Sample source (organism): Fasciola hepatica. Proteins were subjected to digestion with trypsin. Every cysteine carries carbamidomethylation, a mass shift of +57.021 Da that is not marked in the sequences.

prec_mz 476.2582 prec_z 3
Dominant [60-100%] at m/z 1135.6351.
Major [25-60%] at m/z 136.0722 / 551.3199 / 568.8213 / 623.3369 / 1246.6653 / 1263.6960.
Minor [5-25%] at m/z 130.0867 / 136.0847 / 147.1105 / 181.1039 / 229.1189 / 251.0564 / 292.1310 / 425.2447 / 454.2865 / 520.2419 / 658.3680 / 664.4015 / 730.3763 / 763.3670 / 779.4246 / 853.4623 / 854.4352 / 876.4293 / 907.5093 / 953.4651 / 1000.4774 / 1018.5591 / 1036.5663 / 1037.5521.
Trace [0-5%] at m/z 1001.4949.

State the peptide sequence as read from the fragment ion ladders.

Taking the precursor at m/z 476.2582 with its charge of 3+, we get a neutral mass of 1425.753 Da.

Here is the y series, read from the C-terminus and starting from water plus a proton (19.018):
y1 147.1105: +128.0927 = K
y? 551.3199: +404.2094 = a gap that this step does not resolve
y? 664.4015: +113.0816 = L/I
y? 779.4246: +115.0231 = D
y? 907.5093: +128.0847 = K
y? 1036.5663: +129.0570 = E
y? 1135.6351: +99.0688 = V
y? 1263.6960: +128.0609 = Q
End of the y ladder to MH+: 163.06 = Y

The b ions, taken from the N-terminus, build up from a proton (1.007):
b2 292.1310: +291.1237 = tentatively Q + Y, order unknown
b4 520.2419: +228.1109 = tentatively D + L/I, or E + V, or M + P, order unknown
b6 763.3670: +243.1251 = tentatively D + K, or R + S, order unknown

Reading, N- to C-terminus: YQVEKDL[gap 404.2094]K (unresolved stretches are given as masses). L stands for leucine or isoleucine, which have the same mass.

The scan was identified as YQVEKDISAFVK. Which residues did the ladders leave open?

404.2094 = SAFV (calculated 404.206)
The peptide's calculated mass is 1425.750 Da.

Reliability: almost certain, 99%
Identified fragments: 130.09 (y1-NH3), 147.11 (y1), 229.12 (int(VE)), 292.13 (b2), 520.24 (b4), 551.32 (y5), 623.34 (y11-H2O++), 664.40 (y6), 763.37 (b6), 779.42 (y7), 876.43 (b7), 907.51 (y8), 1018.56 (y9-H2O), 1036.57 (y9), 1135.64 (y10), 1246.67 (y11-NH3), 1263.70 (y11)